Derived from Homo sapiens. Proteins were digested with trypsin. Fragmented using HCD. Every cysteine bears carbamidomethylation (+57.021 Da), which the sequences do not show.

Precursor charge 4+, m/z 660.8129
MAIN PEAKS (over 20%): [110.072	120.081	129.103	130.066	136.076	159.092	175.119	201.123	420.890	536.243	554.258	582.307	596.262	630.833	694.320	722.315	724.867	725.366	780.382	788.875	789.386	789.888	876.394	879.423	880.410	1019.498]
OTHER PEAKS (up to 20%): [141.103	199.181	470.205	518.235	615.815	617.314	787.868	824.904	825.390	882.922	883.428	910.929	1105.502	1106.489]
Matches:
#1 HGHFGWPGWEMGPPGNWSPRPPR selected as M+1 - 90%
Share of listed intensity explained: 70%
Organism: Homo sapiens
Order taken from the database: H1-G5, M11-G12, P14-P22
Peak annotations: 110.072 = imm H | 120.081 = imm F | 159.092 = imm W | 175.119 = y(1) | 420.890 = y(11)(3+) | 470.205 = int. PGWE | 518.235 = b(5)-H2O | 536.243 = b(5) | 582.307 = y(10)(2+) | 596.262 = b(10)(2+) | 630.833 = y(11)(2+) | 694.320 = a(6) | 722.315 = b(6) | 724.867 = y(13)(2+) | 725.366 = y(13)(2+) iso1 | 780.382 = y(14)-H2O(2+) | 789.386 = y(14)(2+) | 789.888 = y(14)(2+) iso1 | 876.394 = b(8) | 880.410 = precursor(3+) | 910.929 = y(16)(2+)